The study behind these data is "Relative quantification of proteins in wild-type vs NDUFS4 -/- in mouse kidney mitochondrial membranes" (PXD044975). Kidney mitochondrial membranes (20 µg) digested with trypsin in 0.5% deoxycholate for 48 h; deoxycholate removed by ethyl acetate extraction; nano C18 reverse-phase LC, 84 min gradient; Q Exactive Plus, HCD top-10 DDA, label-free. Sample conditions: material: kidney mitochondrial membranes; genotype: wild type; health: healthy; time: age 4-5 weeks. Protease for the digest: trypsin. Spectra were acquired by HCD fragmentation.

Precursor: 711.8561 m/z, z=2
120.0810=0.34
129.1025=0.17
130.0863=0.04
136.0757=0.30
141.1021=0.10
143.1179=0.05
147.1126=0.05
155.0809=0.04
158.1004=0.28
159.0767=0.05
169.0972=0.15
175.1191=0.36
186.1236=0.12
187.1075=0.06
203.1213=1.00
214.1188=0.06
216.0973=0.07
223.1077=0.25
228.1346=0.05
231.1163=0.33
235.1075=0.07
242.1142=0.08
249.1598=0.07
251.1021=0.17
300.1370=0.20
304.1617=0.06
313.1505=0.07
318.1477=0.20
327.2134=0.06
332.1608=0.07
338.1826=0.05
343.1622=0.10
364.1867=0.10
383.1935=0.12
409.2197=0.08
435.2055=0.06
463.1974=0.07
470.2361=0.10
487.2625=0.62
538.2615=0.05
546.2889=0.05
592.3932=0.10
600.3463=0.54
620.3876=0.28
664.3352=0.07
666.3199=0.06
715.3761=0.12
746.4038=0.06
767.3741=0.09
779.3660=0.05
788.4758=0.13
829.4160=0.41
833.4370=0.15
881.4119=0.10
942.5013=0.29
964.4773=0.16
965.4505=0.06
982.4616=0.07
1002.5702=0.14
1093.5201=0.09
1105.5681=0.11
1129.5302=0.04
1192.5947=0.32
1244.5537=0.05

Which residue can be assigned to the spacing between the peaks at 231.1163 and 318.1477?
The gap equals 87.0314 and corresponds to serine (S), which has a residue mass of 87.0320.

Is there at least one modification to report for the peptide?
No, there is none to report.

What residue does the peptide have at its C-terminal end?
R = arginine.

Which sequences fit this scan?
MVSYLNDLPSQR - very high

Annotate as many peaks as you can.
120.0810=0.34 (?)
129.1025=0.17 (?)
130.0863=0.04 (?)
136.0757=0.30 (immonium Y)
141.1021=0.10 (?)
143.1179=0.05 (?)
147.1126=0.05 (?)
155.0809=0.04 (?)
158.1004=0.28 (?)
159.0767=0.05 (?)
169.0972=0.15 (internal-VS-H2O)
175.1191=0.36 (y1)
186.1236=0.12 (?)
187.1075=0.06 (internal-VS)
203.1213=1.00 (a2)
214.1188=0.06 (?)
216.0973=0.07 (internal-SQ)
223.1077=0.25 (internal-SY-CO)
228.1346=0.05 (internal-LN)
231.1163=0.33 (b2)
235.1075=0.07 (?)
242.1142=0.08 (?)
249.1598=0.07 (?)
251.1021=0.17 (internal-SY)
300.1370=0.20 (b3-H2O)
304.1617=0.06 (?)
313.1505=0.07 (internal-PSQ)
318.1477=0.20 (b3)
327.2134=0.06 (?)
332.1608=0.07 (?)
338.1826=0.05 (?)
343.1622=0.10 (internal-LND)
364.1867=0.10 (internal-SYL)
383.1935=0.12 (?)
409.2197=0.08 (?)
435.2055=0.06 (?)
463.1974=0.07 (b4-H2O)
470.2361=0.10 (y4-NH3)
487.2625=0.62 (y4)
538.2615=0.05 (?)
546.2889=0.05 (?)
592.3932=0.10 (?)
600.3463=0.54 (y5)
620.3876=0.28 (?)
664.3352=0.07 (?)
666.3199=0.06 (?)
715.3761=0.12 (y6)
746.4038=0.06 (?)
767.3741=0.09 (?)
779.3660=0.05 (?)
788.4758=0.13 (?)
829.4160=0.41 (y7)
833.4370=0.15 (?)
881.4119=0.10 (?)
942.5013=0.29 (y8)
964.4773=0.16 (?)
965.4505=0.06 (?)
982.4616=0.07 (?)
1002.5702=0.14 (?)
1093.5201=0.09 (?)
1105.5681=0.11 (y9)
1129.5302=0.04 (?)
1192.5947=0.32 (y10)
1244.5537=0.05 (?)